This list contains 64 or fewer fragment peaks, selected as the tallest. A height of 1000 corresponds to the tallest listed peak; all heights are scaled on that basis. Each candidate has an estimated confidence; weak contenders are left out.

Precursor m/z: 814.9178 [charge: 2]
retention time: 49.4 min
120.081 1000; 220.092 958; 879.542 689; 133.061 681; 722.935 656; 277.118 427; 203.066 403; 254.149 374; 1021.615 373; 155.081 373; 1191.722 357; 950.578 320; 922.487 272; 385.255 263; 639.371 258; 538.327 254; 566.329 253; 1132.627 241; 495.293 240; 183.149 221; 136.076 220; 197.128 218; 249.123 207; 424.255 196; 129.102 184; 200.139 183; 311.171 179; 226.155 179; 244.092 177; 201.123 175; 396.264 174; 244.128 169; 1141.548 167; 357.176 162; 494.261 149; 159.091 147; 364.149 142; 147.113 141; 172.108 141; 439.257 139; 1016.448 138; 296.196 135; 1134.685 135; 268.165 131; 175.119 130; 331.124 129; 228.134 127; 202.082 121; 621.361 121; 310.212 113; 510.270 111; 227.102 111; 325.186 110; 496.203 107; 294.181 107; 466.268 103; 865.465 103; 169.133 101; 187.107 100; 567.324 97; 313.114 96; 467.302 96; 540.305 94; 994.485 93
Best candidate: SSSLLFDDTQLQFK (confidence 90%)
PTMs: none
Theoretical neutral mass: 1627.8094 Da
Error: +7.2 ppm
Backbone bonds with an ion: 4 of 13
Order not fixed by the main ion series: S1-L5, D7-Q12
Annotated peaks:
120.081 1000 [immonium F]; 220.092 958 [unassigned]; 879.542 689 [unassigned]; 133.061 681 [unassigned]; 722.935 656 [unassigned]; 277.118 427 [unassigned]; 203.066 403 [unassigned]; 254.149 374 [unassigned]; 1021.615 373 [unassigned]; 155.081 373 [unassigned]; 1191.722 357 [unassigned]; 950.578 320 [unassigned]; 922.487 272 [unassigned]; 385.255 263 [unassigned]; 639.371 258 [unassigned]; 538.327 254 [unassigned]; 566.329 253 [unassigned]; 1132.627 241 [unassigned]; 495.293 240 [unassigned]; 183.149 221 [unassigned]; 136.076 220 [unassigned]; 197.128 218 [unassigned]; 249.123 207 [unassigned]; 424.255 196 [unassigned]; 129.102 184 [y1-H2O]; 200.139 183 [unassigned]; 311.171 179 [unassigned]; 226.155 179 [unassigned]; 244.092 177 [b3-H2O]; 201.123 175 [unassigned]; 396.264 174 [unassigned]; 244.128 169 [unassigned]; 1141.548 167 [y9]; 357.176 162 [b4-H2O]; 494.261 149 [unassigned]; 159.091 147 [unassigned]; 364.149 142 [unassigned]; 147.113 141 [y1]; 172.108 141 [unassigned]; 439.257 139 [unassigned]; 1016.448 138 [unassigned]; 296.196 135 [unassigned]; 1134.685 135 [unassigned]; 268.165 131 [unassigned]; 175.119 130 [unassigned]; 331.124 129 [unassigned]; 228.134 127 [unassigned]; 202.082 121 [unassigned]; 621.361 121 [unassigned]; 310.212 113 [unassigned]; 510.270 111 [unassigned]; 227.102 111 [unassigned]; 325.186 110 [unassigned]; 496.203 107 [unassigned]; 294.181 107 [y2]; 466.268 103 [unassigned]; 865.465 103 [unassigned]; 169.133 101 [unassigned]; 187.107 100 [unassigned]; 567.324 97 [unassigned]; 313.114 96 [unassigned]; 467.302 96 [unassigned]; 540.305 94 [unassigned]; 994.485 93 [y8]

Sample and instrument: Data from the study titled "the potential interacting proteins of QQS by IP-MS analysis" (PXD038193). Source species: Arabidopsis thaliana. Sample conditions: material: anthers; time: flower stage 12-15; genotype: wild type; extract: anti-FLAG immunoprecipitation. Proteins were proteolysed with trypsin. Acquired on LTQ with HCD.